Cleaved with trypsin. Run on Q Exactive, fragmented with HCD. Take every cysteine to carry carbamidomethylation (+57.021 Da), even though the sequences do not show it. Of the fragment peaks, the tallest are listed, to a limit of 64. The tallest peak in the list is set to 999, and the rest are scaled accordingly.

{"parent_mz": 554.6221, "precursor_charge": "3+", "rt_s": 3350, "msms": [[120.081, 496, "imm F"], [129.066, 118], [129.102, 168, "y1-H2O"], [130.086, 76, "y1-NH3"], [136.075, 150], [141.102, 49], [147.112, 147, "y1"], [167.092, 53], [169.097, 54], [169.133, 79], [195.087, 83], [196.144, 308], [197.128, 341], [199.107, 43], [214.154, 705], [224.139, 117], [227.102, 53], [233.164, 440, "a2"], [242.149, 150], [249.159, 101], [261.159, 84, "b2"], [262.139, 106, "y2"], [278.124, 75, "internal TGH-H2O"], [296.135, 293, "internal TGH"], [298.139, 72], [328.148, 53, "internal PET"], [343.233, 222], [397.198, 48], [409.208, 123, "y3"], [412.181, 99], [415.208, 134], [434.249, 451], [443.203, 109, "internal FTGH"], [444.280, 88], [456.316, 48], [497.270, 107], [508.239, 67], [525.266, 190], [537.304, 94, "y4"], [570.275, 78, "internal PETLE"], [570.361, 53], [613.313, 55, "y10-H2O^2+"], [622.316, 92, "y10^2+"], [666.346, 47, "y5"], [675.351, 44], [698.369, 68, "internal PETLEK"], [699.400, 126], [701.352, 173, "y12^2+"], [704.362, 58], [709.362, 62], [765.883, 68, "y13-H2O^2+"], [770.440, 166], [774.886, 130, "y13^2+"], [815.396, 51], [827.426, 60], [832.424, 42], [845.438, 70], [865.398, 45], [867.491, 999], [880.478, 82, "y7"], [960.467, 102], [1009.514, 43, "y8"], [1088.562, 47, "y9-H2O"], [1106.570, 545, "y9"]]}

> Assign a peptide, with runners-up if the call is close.
* LFTGHPETLEKFDK	confident, 99%